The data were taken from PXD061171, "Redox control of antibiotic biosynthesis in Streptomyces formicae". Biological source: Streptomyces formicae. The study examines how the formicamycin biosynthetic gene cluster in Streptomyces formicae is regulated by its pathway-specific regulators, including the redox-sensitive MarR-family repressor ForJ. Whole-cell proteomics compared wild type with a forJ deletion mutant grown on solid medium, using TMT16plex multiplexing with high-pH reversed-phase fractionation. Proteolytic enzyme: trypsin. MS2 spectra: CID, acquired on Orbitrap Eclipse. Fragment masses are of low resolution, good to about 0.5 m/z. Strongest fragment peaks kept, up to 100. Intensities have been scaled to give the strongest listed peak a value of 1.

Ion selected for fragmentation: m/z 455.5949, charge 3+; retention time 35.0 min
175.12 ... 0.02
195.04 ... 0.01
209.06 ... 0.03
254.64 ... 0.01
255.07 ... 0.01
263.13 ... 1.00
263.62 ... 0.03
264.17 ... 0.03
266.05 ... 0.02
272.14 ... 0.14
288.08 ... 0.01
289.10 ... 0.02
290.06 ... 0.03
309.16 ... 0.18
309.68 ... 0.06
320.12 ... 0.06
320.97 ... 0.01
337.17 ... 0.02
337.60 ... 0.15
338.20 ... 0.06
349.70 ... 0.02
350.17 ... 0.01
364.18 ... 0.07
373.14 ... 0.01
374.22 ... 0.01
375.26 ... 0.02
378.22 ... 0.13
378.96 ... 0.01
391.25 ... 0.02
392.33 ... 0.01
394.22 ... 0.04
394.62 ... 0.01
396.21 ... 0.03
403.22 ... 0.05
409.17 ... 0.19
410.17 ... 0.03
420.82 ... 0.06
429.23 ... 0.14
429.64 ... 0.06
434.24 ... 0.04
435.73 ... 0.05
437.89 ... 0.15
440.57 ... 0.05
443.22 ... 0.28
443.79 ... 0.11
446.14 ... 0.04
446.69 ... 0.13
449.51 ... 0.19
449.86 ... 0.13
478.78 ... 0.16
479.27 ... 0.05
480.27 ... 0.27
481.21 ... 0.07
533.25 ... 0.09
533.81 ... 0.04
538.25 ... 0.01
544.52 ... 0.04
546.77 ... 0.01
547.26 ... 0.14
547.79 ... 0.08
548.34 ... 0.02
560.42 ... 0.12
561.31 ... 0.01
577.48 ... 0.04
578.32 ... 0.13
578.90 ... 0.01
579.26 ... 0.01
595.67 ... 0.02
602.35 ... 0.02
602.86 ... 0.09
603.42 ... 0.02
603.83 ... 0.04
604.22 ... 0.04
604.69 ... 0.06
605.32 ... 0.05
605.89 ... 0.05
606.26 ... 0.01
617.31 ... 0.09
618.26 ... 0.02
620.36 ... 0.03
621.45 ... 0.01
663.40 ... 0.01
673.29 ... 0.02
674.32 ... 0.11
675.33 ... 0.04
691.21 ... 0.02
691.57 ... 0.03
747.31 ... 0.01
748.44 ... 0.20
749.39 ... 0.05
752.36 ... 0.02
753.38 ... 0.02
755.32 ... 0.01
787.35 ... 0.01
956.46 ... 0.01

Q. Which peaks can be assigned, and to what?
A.
y1 +R 175.12
y2 +P 272.14
y3 +H 409.17
y4 +A 480.27
y5 +H 617.31
y5++ 309.16
y6 +G 674.32
y6++ 337.60
y7++ +L 394.22
y7+++ 263.13
y8++ +S 437.89
b3 +[TMTpro]-SVS 578.32
b5 +LG 748.44
b6++ +H 443.22
b8++ +AH 547.26
y3-H2O 391.25
a1 364.18
y8-NH3++ or y8-H2O++ 429.23
p-H2O+++ 449.86
y3 isotope 410.17
y4 isotope 481.21
y5 isotope 618.26
y6 isotope 675.33
b5 isotope 749.39

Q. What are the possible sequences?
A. [TMTpro]-SVSLGHAHPR, probability 99%

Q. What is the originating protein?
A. Glutamate-1-semialdehyde aminotransferase (KY5_0147c, A0A291Q0Z0), residues 78 to 87.